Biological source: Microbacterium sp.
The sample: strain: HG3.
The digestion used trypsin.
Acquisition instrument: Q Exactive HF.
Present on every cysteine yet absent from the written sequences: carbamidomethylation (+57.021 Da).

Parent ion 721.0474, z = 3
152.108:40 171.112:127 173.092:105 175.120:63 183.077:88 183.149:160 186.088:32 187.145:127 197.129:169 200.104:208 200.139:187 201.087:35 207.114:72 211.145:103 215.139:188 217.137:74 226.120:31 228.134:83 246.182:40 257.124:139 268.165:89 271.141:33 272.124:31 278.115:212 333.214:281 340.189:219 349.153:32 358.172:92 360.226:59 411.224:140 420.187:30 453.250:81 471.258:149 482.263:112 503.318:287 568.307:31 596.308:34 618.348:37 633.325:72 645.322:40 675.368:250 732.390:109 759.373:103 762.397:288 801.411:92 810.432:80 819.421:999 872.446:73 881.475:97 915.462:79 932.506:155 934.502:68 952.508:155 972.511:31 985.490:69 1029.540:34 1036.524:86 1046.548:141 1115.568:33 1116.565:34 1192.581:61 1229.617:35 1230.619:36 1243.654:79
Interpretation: LTAGQPLEAAYNLGSGDGLSVK, probability 90%
Mods: none
Chemical formula: C94H153N25O33
Precursor mass error: +6.5 ppm
Intensity explained: 82%
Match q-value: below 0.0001
Precursor neutral mass: 2160.120 Da
Fragment ions: y2 (246.182), y3 (333.214), y5 (503.318), y6 (618.348), y7 (675.368), y8 (762.397), y9 (819.421), y10 (932.506), y11 (1046.548), b2 (215.139), b5 (471.258), b6 (568.307), b8 (810.432), b9 (881.475), b10 (952.508), b11 (1115.568), b12 (1229.617), y9-H2O (801.411), y12-NH3 (1192.581), y12-H2O++ (596.308), b2-H2O (197.129), b3-H2O (268.165), b5-H2O (453.250), b10-H2O (934.502), a2 (187.145), int(LG) (171.112), int(TA) (173.092), int(EA-H2O) (183.077), int(PL-CO) (183.149), int(GQ) (186.088), int(NL-CO) (200.139), int(EA) (201.087), int(PL) (211.145), int(QP) (226.120), int(NL) (228.134), int(AGQ) (257.124), int(EAA) (272.124), int(YN) (278.115), int(PLE) (340.189), int(AYN) (349.153), int(TAGQ) (358.172), int(PLEA) (411.224), int(AAYN) (420.187), int(PLEAA) (482.263), int(PLEAAY) (645.322), b11 isotope (1116.565), b12 isotope (1230.619)